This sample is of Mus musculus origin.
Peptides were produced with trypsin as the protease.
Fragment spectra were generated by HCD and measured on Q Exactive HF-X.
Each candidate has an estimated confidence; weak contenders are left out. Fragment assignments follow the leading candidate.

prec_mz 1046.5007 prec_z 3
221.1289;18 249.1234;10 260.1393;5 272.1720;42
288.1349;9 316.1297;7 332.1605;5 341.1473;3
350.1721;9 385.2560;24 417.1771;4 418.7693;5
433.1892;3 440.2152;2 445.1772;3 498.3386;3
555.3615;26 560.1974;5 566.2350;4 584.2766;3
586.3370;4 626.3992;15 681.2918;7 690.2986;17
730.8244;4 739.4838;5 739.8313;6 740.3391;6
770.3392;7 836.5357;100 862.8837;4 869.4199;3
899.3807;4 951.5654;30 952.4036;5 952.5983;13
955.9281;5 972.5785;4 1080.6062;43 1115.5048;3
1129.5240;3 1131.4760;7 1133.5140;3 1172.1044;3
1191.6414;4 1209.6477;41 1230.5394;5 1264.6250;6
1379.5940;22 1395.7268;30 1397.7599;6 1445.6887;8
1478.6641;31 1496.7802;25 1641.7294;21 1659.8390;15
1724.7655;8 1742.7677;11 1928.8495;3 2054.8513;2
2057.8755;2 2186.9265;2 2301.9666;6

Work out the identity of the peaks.
272.17 [y_2 +PR], 385.26 [y_3 +I], 498.34 [y_4 +I], 555.36 [y_5 +G], 626.40 [y_6 +A], 739.48 [y_7 +L], 836.54 [y_8 +P], 418.77 [y_8++], 951.57 [y_9 +D], 1080.61 [y_10 +E], 1209.65 [y_11 +E], 1395.73 [y_12 +W], 1496.78 [y_13 +T], 1659.84 [y_14 +Y], 1264.63 [y_22++], 249.12 [b_2 +TF], 350.17 [b_3 +T], 1379.59 [b_12], 690.30 [b_12++], 1478.66 [b_13 +V], 739.83 [b_13++], 1641.73 [b_14 +Y], 1742.77 [b_15 +T], 1928.85 [b_16 +W], 2057.88 [b_17 +E], 2186.93 [b_18 +E], 2301.97 [b_19 +D], 1191.64 [y_11-H2O], 332.16 [b_3-H2O], 681.29 [b_12-H2O++], 730.82 [b_13-H2O++], 1724.77 [b_15-H2O], 862.88 [b_15-H2O++], 955.93 [b_16-H2O++], 221.13 [a_2], 260.14 [internal TW-CO], 288.13 [internal TW], 316.13 [internal WE], 341.15 [internal PNE], 417.18 [internal TWE], 440.22 [internal PNEV], 560.20 [internal WEED], 740.34 [b_13++ isotope]

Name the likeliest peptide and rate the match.
TFTMEGERSPNEVYTWEEDPLAGIIPR
Conf.: 99%